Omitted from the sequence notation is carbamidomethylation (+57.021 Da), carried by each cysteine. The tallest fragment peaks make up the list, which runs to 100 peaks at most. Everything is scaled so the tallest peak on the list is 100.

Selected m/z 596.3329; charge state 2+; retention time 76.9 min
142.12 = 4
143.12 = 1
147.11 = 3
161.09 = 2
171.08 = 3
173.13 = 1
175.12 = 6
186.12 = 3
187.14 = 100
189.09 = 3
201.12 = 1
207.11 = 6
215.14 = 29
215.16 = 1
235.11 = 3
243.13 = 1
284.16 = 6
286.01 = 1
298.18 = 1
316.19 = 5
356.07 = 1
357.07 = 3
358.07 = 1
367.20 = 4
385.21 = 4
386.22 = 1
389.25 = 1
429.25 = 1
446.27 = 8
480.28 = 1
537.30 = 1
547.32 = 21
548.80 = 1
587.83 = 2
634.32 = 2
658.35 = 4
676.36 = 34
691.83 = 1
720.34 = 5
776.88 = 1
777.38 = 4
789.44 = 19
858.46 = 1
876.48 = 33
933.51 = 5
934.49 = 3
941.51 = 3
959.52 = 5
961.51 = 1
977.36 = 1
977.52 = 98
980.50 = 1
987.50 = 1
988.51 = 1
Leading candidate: TITSLETGTIR
Confidence in the match: 0.99
Not ruled out: none
Chemical formula: C50H90N14O19; Protein match: 4-hydroxy-tetrahydrodipicolinate synthase (dapA, Q6MRM9); Location: 140-150; Order not shown by the fragments: T1-I2, T9-I10
Peak annotations: a(2) = 187.14, y(9) = 977.52, y(6) = 676.36, y(8) = 876.48, b(2) = 215.14, y(5) = 547.32, y(7) = 789.44, y(4) = 446.27, y(1) = 175.12, y(9)-18 = 959.52, b(3) = 316.19, b(4)-18 = 385.21, y(6)-18 = 658.35, internal TS-18 = 171.08, internal TS = 189.09, internal TS-28 = 161.09, b(3)-18 = 298.18, internal SL = 201.12, internal LE = 243.13, y(3) = 389.25, y(4)-17 = 429.25, y(8)-18 = 858.46, internal SL-28 = 173.13, y(7)-18^2 = 386.22

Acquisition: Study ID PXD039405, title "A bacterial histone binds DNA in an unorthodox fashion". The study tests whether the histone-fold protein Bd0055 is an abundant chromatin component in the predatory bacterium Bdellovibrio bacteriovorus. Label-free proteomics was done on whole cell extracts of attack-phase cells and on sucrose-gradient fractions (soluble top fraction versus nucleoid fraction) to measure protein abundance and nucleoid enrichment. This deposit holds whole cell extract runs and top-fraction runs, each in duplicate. The sample: organism: Bdellovibrio bacteriovorus; material: cells; extract: whole cell extract; method: Q Exactive, HCD, 120 min gradient. For digestion, trypsin was used. Fragmentation by HCD.